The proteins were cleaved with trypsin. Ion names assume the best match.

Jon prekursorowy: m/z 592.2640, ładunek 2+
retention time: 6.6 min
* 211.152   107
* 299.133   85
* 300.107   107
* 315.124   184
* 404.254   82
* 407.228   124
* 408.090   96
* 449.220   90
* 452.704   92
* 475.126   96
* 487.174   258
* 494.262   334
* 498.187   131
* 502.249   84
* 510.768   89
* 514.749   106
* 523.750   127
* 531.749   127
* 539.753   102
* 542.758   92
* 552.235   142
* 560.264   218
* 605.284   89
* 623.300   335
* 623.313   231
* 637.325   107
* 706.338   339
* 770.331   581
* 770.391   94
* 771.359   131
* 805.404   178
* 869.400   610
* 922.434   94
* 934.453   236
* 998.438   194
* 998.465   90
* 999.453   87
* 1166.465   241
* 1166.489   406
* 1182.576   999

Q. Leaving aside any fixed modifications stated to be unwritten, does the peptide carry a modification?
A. Yes. On the peptide: oxidation on M5 and oxidation on M8.

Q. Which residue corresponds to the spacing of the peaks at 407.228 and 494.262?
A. The separation is 87.034, consistent with serine (S) at residue mass 87.032.

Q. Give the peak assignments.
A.
407.228	y(3) +M[Oxidation]LK
494.262	y(4) +S
623.313	y(5) +E
770.331	y(6) +M[Oxidation]
869.400	y(7) +V
998.465	y(8) +E
315.124	b(3) +GQE
605.284	y(5)-H2O
706.338	y(6)-CH4SO
805.404	y(7)-CH4SO
560.264	parent-CH4SO++

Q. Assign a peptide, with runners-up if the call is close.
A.
#1 GQEVM[Oxidation]ESM[Oxidation]LK (99%)

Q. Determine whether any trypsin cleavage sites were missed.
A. Missed sites: 0.

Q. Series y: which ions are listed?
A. y3, y4, y5, y6, y7 and y8.

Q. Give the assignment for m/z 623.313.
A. m/z: 623.313 | Ion: y(5) | Description: the last 5 residues (ESMLK), charge 1+

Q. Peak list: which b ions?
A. b3.